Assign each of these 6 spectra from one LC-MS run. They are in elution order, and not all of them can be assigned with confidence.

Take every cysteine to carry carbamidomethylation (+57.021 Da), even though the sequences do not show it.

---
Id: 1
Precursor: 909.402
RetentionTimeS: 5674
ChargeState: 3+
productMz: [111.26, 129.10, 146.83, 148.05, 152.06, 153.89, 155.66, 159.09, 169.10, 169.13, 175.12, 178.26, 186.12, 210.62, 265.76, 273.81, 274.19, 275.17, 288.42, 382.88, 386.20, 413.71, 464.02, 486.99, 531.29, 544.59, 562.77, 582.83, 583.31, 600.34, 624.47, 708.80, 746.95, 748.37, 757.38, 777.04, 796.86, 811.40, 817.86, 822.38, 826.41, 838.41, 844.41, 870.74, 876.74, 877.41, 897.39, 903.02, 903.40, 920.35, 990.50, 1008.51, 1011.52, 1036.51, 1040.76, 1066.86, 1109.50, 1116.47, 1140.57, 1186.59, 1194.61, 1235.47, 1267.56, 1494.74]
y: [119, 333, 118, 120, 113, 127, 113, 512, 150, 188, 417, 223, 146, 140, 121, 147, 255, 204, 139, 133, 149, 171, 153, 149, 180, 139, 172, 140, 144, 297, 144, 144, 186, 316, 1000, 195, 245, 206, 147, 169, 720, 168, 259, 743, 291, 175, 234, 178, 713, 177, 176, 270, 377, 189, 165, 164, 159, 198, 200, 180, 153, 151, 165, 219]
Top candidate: ETS(+79.97)PTRGEPVPAWEGKS(+79.97)PEQEVR
Probability: 65%
Also possible: ET(+79.97)SPTRGEPVPAWEGKS(+79.97)PEQEVR - 15%; ETSPT(+79.97)RGEPVPAWEGKS(+79.97)PEQEVR - 10%
Labelled peaks (top candidate):
  175.12 y1
  274.19 y2
  531.29 y4
  757.38 y6
  1109.50 y9
  796.86 y13²⁺
  777.04 y20³⁺
  386.20 y3-NH3
  826.41 y7-H3PO4
  413.71 y7-H3PO4²⁺
  1011.52 y9-H3PO4
  1140.57 y10-H3PO4
  1494.74 y13-H3PO4
  920.35 b8-H2O
  1036.51 b10-H3PO4
  1116.47 b10-H2O
  876.74 precursor-H3PO4³⁺
  903.40 precursor-H2O³⁺
  169.10 internal PA
  186.12 internal GK
  159.09 immonium W

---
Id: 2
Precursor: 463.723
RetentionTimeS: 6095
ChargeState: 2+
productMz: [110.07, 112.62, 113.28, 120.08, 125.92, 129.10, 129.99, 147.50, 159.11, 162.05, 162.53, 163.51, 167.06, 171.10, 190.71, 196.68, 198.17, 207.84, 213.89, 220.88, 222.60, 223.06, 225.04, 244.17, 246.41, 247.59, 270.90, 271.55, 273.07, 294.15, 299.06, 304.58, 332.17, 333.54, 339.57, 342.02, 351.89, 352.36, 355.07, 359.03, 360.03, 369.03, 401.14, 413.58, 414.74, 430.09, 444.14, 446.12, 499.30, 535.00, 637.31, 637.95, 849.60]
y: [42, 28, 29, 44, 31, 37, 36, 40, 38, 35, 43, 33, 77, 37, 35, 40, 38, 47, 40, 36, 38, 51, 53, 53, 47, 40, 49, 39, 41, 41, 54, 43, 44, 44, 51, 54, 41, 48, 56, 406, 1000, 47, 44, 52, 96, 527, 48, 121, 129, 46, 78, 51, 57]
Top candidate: no peptide assigned

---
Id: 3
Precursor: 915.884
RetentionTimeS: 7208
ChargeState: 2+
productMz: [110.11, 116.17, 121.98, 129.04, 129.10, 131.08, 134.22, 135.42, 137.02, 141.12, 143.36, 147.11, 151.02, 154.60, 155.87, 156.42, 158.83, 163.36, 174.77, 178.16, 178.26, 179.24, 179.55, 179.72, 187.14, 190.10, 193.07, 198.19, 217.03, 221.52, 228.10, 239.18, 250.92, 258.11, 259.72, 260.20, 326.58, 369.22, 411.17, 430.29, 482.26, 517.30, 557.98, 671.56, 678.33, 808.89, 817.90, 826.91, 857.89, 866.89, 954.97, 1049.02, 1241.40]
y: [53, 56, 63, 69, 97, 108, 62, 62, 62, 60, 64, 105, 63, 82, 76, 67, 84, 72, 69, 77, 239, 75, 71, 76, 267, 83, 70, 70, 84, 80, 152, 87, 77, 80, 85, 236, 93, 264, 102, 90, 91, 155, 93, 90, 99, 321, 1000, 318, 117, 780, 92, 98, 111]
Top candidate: unknown

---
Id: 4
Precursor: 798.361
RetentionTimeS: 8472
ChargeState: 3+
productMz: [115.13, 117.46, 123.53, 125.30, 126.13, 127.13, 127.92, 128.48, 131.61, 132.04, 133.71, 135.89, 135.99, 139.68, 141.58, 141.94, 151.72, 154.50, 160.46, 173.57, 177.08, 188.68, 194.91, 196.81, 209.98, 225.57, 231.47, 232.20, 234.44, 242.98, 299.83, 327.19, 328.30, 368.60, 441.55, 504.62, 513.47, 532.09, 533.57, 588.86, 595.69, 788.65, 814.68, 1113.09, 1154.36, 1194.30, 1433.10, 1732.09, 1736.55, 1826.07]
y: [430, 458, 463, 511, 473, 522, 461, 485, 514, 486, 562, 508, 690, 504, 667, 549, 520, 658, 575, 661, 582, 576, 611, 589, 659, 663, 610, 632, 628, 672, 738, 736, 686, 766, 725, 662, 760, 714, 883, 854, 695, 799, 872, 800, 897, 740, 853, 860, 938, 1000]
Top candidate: no reliable match

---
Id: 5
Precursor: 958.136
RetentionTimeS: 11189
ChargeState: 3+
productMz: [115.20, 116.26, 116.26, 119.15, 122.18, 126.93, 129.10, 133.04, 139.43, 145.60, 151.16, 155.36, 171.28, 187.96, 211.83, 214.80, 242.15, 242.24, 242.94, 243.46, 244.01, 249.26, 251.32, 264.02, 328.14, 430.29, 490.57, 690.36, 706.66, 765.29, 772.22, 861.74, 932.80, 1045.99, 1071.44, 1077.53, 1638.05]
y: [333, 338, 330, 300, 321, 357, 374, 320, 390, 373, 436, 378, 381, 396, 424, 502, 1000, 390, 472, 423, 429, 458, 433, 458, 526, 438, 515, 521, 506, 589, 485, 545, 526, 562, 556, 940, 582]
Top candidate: IQIPDSQPQS(+79.97)PGPLGSLSGVGSSGGLSNR
Probability: 25%
Also possible: IQIPDSQPQSPGPLGS(+79.97)LSGVGSSGGLSNR - 5%
Labelled peaks (top candidate):
  690.36 y7
  1077.53 y12
  1045.99 y22²⁺
  242.15 b2

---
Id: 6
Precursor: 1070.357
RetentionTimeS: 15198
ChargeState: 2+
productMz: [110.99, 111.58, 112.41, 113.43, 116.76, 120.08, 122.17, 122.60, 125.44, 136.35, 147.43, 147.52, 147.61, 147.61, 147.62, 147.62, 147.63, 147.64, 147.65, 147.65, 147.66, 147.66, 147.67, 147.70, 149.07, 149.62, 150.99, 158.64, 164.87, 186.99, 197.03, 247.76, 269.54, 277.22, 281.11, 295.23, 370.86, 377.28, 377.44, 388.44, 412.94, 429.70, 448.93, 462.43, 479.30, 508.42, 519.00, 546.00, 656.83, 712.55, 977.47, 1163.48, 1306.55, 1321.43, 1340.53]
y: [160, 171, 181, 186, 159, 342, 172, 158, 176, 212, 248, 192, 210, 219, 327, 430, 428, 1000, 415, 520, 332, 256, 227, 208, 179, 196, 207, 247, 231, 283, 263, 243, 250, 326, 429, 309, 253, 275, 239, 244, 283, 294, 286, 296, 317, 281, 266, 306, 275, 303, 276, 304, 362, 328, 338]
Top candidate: none found

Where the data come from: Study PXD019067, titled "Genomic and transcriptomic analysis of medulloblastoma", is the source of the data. The origin of the sample is Mus musculus. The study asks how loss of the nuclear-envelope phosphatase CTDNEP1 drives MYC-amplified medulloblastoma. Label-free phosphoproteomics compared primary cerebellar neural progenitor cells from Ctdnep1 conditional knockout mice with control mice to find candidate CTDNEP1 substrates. The sample: material: cerebellar neural progenitor cells (primary culture); extract: phosphopeptides. The proteins were cleaved with trypsin. Acquisition instrument: LTQ Orbitrap Elite.